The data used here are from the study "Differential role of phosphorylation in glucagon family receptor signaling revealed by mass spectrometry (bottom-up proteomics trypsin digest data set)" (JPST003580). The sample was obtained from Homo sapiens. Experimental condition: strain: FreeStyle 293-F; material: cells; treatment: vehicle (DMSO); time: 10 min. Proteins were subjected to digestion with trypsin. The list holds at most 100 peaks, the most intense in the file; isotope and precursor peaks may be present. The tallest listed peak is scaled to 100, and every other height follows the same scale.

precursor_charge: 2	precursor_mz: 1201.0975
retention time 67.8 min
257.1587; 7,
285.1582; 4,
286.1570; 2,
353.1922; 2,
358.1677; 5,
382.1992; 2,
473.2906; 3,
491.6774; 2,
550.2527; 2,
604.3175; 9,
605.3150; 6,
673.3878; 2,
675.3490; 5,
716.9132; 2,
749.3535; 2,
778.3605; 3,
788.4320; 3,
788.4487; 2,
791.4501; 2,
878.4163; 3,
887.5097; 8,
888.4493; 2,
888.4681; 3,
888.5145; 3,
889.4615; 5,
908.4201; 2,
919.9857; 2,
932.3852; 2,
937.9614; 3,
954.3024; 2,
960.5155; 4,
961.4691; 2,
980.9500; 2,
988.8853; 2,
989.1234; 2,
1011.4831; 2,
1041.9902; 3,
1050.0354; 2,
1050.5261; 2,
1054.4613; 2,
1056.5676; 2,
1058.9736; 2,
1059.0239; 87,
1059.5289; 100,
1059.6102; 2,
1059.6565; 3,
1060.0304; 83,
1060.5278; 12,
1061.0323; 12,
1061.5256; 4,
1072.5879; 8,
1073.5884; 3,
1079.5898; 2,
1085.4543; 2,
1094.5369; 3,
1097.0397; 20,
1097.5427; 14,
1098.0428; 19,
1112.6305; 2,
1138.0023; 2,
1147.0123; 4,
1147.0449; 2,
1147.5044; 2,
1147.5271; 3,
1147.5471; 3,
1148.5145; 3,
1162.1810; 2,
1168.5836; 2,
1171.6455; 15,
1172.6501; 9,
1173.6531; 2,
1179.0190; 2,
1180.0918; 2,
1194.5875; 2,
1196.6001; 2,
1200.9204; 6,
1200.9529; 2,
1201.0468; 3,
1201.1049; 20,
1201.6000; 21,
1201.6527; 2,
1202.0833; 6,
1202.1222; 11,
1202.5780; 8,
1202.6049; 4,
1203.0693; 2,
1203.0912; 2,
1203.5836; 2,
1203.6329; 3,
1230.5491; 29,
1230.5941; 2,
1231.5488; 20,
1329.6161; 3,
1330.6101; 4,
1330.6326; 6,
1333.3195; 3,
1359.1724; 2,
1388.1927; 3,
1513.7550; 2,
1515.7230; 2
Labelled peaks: y10 at 1230.5491 | y11 +V at 1329.6161 | y13 +AL at 1513.7550 | y18++ at 1059.0239 | b2 +[+57.0215]-NI at 285.1582 | b7 at 888.4681 | b9 +AL at 1072.5879 | b10 +V at 1171.6455 | y18-H2O++ at 1050.0354 | a2 at 257.1587 | precursor++ at 1201.1049 | int(PPYFV) at 604.3175 | int(PPYFVA) at 675.3490 | y18++ iso1 at 1059.5289 | y18++ iso2 at 1060.0304 | y18++ iso3 at 1060.5278 | b9 iso1 at 1073.5884 | b10 iso1 at 1172.6501 | b10 iso2 at 1173.6531 | precursor++ iso1 at 1201.6000 | y10 iso1 at 1231.5488 | y11 iso1 at 1330.6101
Plausible peptides: {"[+57.0215]-NIPPYFVALVPQEEELDDQK": 0.40, "another sequence or form": 0.60}